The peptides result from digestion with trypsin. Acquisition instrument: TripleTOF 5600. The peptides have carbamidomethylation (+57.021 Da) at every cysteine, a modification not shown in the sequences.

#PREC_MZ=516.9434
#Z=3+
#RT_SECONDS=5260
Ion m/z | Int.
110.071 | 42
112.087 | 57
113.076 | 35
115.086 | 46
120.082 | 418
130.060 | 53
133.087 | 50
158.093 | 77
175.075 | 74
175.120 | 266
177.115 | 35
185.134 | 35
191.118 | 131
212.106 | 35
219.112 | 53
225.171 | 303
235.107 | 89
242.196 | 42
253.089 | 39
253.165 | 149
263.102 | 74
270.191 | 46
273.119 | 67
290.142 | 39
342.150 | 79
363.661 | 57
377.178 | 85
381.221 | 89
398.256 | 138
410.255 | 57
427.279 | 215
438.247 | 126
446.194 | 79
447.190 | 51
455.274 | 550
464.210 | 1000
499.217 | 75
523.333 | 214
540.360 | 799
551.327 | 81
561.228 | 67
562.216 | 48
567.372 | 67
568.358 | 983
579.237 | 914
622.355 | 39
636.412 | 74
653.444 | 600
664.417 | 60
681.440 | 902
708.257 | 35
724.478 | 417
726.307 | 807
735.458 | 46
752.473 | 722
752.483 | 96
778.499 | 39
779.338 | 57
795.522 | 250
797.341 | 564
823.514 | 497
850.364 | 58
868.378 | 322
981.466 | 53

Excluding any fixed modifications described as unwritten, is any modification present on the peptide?
No, none.

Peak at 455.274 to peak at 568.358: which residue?
Between the peaks lies a gap of 113.084, matching leucine or isoleucine (L/I), for which the residue mass is 113.084.

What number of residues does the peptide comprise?
It has 14 residues.

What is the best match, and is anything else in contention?
RLQGLLAAFDSSDR
Match probability: 0.99

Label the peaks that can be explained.
112.087 [imm. R-NH3], 120.082 [imm. F], 158.093 [y1-NH3+], 175.120 [y1+], 191.118 [b3-NH3++], 219.112 [internal-AF], 235.107 [internal-FD-CO], 242.196 [a2+], 253.165 [b2-NH3+], 263.102 [internal-FD], 270.191 [b2+], 273.119 [y2-NH3+], 290.142 [y2+], 363.661 [y6++], 377.178 [y3+], 381.221 [b3-NH3+], 398.256 [b3+], 427.279 [a4+], 438.247 [b4-NH3+], 446.194 [y4-H2O+], 447.190 [y4-NH3+], 455.274 [b4+], 464.210 [y4+], 540.360 [a5+], 551.327 [b5-NH3+], 561.228 [y5-H2O+], 562.216 [y5-NH3+], 568.358 [b5+], 579.237 [y5+], 653.444 [a6+], 664.417 [b6-NH3+], 681.440 [b6+], 724.478 [a7+], 726.307 [y6+], 735.458 [b7-NH3+], 752.473 [b7+], 779.338 [y7-H2O+], 795.522 [a8+], 797.341 [y7+], 823.514 [b8+], 850.364 [y8-H2O+], 868.378 [y8+], 981.466 [y9+]

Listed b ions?
b2, b3, b4, b5, b6, b7 and b8.

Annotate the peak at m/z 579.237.
m/z 579.237 is due to y5+, that is, the last 5 residues (DSSDR), charge 1+.

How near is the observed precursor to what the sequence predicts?
Since the calculated m/z is 516.9425, the error works out to +1.8 ppm.

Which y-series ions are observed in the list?
y1, y2, y3, y4, y5, y6, y7, y8 and y9.